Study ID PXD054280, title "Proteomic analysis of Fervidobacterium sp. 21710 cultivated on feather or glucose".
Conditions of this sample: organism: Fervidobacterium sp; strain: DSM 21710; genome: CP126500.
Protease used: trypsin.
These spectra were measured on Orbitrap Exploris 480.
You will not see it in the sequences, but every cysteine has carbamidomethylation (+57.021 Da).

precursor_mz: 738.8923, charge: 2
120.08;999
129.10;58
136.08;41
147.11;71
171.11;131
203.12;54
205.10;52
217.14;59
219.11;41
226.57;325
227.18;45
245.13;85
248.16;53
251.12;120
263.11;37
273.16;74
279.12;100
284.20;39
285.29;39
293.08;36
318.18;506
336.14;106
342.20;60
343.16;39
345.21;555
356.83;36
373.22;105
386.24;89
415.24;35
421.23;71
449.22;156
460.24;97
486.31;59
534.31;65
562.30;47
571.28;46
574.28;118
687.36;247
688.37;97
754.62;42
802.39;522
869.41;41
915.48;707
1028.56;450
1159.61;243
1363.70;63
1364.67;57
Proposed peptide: LGFMLLDLNDPTK [very high, 99%]
Mods: none
Error: +0.4 ppm
Share of listed intensity explained: 80%
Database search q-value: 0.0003
Neutral mass: 1475.770 Da
Residues the ladder does not order: none
Explained peaks:
147.11 → y1
248.16 → y2
345.21 → y3
460.24 → y4
574.28 → y5
687.36 → y6
802.39 → y7
915.48 → y8
1028.56 → y9
1159.61 → y10
1363.70 → y12
171.11 → b2
318.18 → b3
449.22 → b4
129.10 → y1-H2O
421.23 → a4
205.10 → GF internal
217.14 → ML-CO internal
227.18 → LL internal
245.13 → ML internal
251.12 → FM-CO internal
279.12 → FM internal
336.14 → GFM internal
342.20 → LLD internal
343.16 → DLN internal
120.08 → imm F